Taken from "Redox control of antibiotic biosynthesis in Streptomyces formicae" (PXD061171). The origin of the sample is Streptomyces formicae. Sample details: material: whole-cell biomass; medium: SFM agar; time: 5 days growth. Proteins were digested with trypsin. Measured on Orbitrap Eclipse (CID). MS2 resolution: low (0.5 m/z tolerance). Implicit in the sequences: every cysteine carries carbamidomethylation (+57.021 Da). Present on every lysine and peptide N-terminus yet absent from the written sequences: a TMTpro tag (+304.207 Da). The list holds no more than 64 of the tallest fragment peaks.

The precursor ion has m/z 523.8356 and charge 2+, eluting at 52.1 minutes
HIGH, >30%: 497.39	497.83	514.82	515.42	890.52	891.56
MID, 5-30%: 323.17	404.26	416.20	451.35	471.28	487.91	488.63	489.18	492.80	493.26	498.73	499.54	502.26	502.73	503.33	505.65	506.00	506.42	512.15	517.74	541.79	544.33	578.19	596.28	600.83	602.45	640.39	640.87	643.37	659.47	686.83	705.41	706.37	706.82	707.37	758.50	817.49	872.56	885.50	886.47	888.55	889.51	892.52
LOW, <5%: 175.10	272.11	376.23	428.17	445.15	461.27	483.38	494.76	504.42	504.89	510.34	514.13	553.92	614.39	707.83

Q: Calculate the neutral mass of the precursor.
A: (m/z − 1.00728) × 2 = 1045.657 Da.

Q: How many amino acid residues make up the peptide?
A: 7 residues.

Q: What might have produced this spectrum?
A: VVVGVNR, 98%

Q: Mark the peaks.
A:
| m/z | ion |
|---|---|
| 175.10 | y_1 |
| 445.15 | y_4 |
| 544.33 | y_5 |
| 643.37 | y_6 |
| 404.26 | b_1 |
| 503.33 | b_2 |
| 602.45 | b_3 |
| 659.47 | b_4 |
| 758.50 | b_5 |
| 872.56 | b_6 |
| 272.11 | y_2-NH3 |
| 428.17 | y_4-NH3 |
| 376.23 | a_1 |
| 514.82 | parent-H2O(2+) |
| 504.42 | b_2 13C |

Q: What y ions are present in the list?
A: y1, y4, y5 and y6.

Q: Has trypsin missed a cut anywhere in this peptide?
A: None.

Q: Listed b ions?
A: b1, b2, b3, b4, b5 and b6.

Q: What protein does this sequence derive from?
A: Methylmalonyl-CoA mutase (KY5_4988, A0A291QER1), residues 431 to 437 (shared; other genes: 1).